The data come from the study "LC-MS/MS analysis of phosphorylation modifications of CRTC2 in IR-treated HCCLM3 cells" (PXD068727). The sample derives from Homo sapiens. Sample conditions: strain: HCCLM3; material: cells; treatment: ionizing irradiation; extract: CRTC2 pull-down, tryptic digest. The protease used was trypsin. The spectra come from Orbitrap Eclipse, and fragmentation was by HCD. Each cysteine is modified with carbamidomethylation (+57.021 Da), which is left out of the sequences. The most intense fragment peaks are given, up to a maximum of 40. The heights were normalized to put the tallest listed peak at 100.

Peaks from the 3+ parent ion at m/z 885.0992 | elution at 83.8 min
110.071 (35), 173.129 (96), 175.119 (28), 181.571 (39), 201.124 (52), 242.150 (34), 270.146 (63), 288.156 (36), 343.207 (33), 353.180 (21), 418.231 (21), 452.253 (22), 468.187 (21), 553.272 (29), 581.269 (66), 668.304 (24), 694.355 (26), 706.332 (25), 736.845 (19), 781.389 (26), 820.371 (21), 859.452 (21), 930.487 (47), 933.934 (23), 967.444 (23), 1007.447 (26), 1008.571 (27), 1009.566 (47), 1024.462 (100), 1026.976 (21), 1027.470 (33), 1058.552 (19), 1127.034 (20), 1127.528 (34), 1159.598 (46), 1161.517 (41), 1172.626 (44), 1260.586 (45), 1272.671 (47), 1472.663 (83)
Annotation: y9 1024.462; a2 173.129; y13 1472.663; y10^2+ 581.269; b3-H2O 270.146; b2 201.124; y11 1260.586; y10 1161.517; b3 288.156; imm H 110.071; y21^2+ isotope 1127.528; y19^2+ isotope 1027.470; y1 175.119; y9-NH3 1007.447; y6 706.332; y8 967.444; y17^2+ 933.934; y19^2+ 1026.976; y7 820.371; y21^2+ 1127.034; y13^2+ 736.845
Leading candidate: SLSLSLADSGHLPDVHGFNSYGSHR (0.99)
Modifications: none; Molecular formula: C115H173N35O38; Share of listed intensity explained: 60%; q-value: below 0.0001; Protein's organism: Homo sapiens; Residues whose order the peaks leave open: S1-L2, S5-L6, A7-D8, S9-L12, P13-D14, S20-H24